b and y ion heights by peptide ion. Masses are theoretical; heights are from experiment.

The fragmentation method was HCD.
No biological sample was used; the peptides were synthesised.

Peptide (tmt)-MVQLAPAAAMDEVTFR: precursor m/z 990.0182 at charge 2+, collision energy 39
175.119 27 y1
322.187 7 y2
361.211 86 b1
423.235 7 y3
460.279 54 b2
522.303 19 y4
588.338 100 b3
651.346 57 y5
701.422 54 b4
766.373 6 y6
772.459 53 b5
869.512 2 b6
897.413 3 y7
940.549 4 b7
968.451 5 y8
1011.586 5 b8
1039.488 5 y9
1082.623 4 b9
1110.525 4 y10
1207.578 51 y11
1278.615 24 y12
1328.690 2 b11
1391.699 14 y13
1457.733 2 b12
1519.757 8 y14
1618.826 7 y15

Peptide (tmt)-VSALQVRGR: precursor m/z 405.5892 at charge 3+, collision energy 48
175.119 77 y1
232.140 25 y2
329.239 49 b1
364.729 3 y6^2
416.271 100 b2
443.764 6 y8^2
487.310 50 y4
600.392 6 b4
615.369 2 y5
728.450 3 b5

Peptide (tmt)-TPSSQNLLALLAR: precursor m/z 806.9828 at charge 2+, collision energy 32
175.119 21 y1
246.156 4 y2
331.218 100 b1
359.240 4 y3
472.324 7 y4
515.303 4 b3
543.361 5 y5
602.335 3 b4
641.878 16 y12^2
656.445 5 y6
730.393 3 b5
769.529 4 y7
844.436 7 b6
883.572 5 y8
957.520 7 b7
1011.631 4 y9
1070.604 5 b8
1098.663 5 y10
1141.641 8 b9
1185.695 5 y11
1254.725 5 b10
1282.748 77 y12
1367.810 3 b11
1438.847 4 b12

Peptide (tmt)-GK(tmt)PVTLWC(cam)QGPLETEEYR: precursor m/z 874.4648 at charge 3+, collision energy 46
175.119 73 y1
287.192 25 b1
322.728 34 b2^2
338.182 82 y2
371.255 9 b3^2
420.789 57 b4^2
467.225 20 y3
471.313 100 b5^2
527.855 42 b6^2
596.267 9 y4
620.895 9 b7^2
644.450 67 b2
697.315 32 y5
700.910 4 b8^2
741.502 11 b3
826.358 15 y6
840.571 19 b4
939.442 9 y7
941.618 22 b5
1036.495 12 y8
1054.703 9 b6
1093.516 19 y9
1381.605 5 y11

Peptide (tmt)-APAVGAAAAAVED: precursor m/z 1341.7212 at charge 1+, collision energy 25
301.207 25 b1
398.260 2 b2
469.297 14 b3
568.366 50 b4
575.267 2 y6
625.387 12 b5
646.304 2 y7
696.424 32 b6
767.461 49 b7
774.363 2 y9
838.498 56 b8
873.431 2 y10
909.536 76 b9
980.573 91 b10
1041.521 59 y12
1079.641 100 b11
1208.684 59 b12

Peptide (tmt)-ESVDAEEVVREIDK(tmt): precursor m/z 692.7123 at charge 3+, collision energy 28
359.213 19 b1
376.276 100 y1
445.269 3 y5^2
446.245 6 b2
491.303 12 y2
494.803 3 y6^2
544.337 50 y7^2
604.387 14 y3
608.859 58 y8^2
660.340 43 b4
672.354 17 b10^2
673.380 6 y9^2
708.898 78 y10^2
733.429 11 y4
736.875 7 b11^2
815.946 2 y12^2
850.931 49 b13^2
859.462 13 y13^2
860.420 19 b6
989.462 11 b7
1088.531 3 b8

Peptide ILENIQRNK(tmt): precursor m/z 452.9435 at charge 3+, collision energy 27
227.175 9 b2
323.714 2 y3^2
356.218 1 b3
376.276 2 y1
387.743 4 y4^2
444.285 2 y5^2
501.306 17 y6^2
565.828 100 y7^2
622.370 57 y8^2

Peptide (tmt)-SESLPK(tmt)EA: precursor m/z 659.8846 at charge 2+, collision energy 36
317.202 11 b1
446.245 23 b2
533.277 40 b3
550.839 13 b6^2
576.355 4 y3
615.361 19 b7^2
646.361 57 b4
673.408 100 y4
743.414 3 b5
786.492 15 y5
873.524 17 y6
1002.567 12 y7

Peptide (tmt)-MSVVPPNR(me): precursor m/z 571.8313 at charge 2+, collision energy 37
189.135 65 y1
303.178 1 y2
361.211 33 b1
400.230 4 y3
448.243 34 b2
497.283 48 y4
547.311 79 b3
596.352 15 y5
646.380 100 b4
695.420 8 y6
743.432 2 b5
782.452 24 y7
954.528 4 b7

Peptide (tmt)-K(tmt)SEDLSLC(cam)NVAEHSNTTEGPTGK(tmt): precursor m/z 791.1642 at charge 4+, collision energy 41
294.218 2 b1^2
316.202 4 y4^2
337.734 3 b2^2
376.276 22 y1
402.255 9 b3^2
433.297 36 y2
459.768 86 b4^2
516.310 22 b5^2
534.345 16 y3
559.827 57 b6^2
587.428 5 b1
616.369 43 b7^2
631.398 34 y4
648.008 4 b13^3
679.349 3 y11^2
688.419 58 y5
696.384 51 b8^2
715.033 4 b15^3
753.405 100 b9^2
802.940 27 b10^2
817.462 16 y6
838.458 19 b11^2
902.979 16 b12^2
918.530 22 b4
1019.557 7 y8
1031.614 5 b5
1118.646 6 b6
1133.600 5 y9
1220.632 7 y10
1231.730 4 b7
1505.803 2 b9

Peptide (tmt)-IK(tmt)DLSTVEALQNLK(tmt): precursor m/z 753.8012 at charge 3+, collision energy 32
343.254 2 b1
350.760 1 b2^2
366.234 3 y4^2
376.276 27 y1
408.273 33 b3^2
422.776 1 y5^2
464.815 6 b4^2
489.360 16 y2
508.331 9 b5^2
558.855 22 b6^2
603.403 38 y3
608.389 27 b7^2
672.911 71 b8^2
708.429 100 b9^2
731.461 37 y4
764.971 37 b10^2
829.000 23 b11^2
844.545 17 y5
886.022 12 b12^2
915.582 14 y6
928.623 2 b4
942.564 6 b13^2
959.075 2 y13^2
1044.625 13 y7
1116.703 2 b6
1143.693 2 y8
1215.771 3 b7
1244.741 1 y9
1331.773 2 y10
1344.814 4 b8
1415.851 5 b9
1444.857 4 y11
1528.935 3 b10

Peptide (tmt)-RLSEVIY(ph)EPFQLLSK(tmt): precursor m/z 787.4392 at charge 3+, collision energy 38
193.639 2 b1^2
288.700 2 y3^2
358.219 27 b4^2
376.276 43 y1
386.271 6 b1
407.753 26 b5^2
463.308 100 y2
464.295 55 b6^2
499.355 2 b2
576.392 92 y3
585.810 49 b7^2
650.331 73 b8^2
689.476 53 y4
698.857 39 b9^2
715.430 15 b4
772.392 15 b10^2
814.498 18 b5
817.534 25 y5
836.421 22 b11^2
892.963 2 b12^2
927.582 14 b6
964.603 9 y6
1061.656 17 y7
1170.612 6 b7
1299.655 21 b8
1543.776 7 b10